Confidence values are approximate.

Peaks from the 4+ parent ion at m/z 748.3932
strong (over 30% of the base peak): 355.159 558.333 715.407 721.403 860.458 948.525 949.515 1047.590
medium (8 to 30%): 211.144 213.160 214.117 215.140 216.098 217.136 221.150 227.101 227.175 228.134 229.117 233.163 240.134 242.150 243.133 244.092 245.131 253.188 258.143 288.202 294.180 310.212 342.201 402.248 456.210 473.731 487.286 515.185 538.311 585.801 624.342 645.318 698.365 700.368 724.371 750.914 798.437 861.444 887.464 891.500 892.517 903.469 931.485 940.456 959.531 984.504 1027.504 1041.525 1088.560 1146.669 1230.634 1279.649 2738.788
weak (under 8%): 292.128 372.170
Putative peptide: LMEPIYLVEIQC[Carbamidomethyl]PEQVVGGIYGVLNR isolated at M+1 (confidence 90%)
Monoisotopic mass: 2988.5453 Da
Neutral mass: 2989.544 Da (M+1 peak)
Residues whose order the peaks leave open: L1-M2, E3-L7, I10-C12, P13-Q15, G19-I20, G22-V23, L24-R26
Peak assignments: [(211.144, "internal PI"), (213.160, "internal LV"), (214.117, "internal VGG"), (215.140, "internal EI-CO"), (217.136, "a2"), (227.101, "internal EP"), (228.134, "internal QV"), (229.117, "internal VE"), (242.150, "internal IQ"), (243.133, "internal EI"), (245.131, "b2"), (342.201, "internal LVE"), (355.159, "internal PEQ"), (402.248, "y3"), (558.333, "y5"), (715.407, "internal PIYLVE"), (721.403, "y6"), (750.914, "y14²⁺"), (860.458, "b7"), (891.500, "y8"), (931.485, "y9-NH3"), (948.525, "y9"), (959.531, "b8"), (1047.590, "y10"), (1088.560, "b9"), (1146.669, "y11")]

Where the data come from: The material is from Homo sapiens. Sample details: material: lung tissue; clinical group: adjacent non-malignant lung tissue; method: nanoLC-MS/MS, Q Exactive Plus, data-dependent, label-free. The proteins had been digested by trypsin. Fragmentation technique: HCD.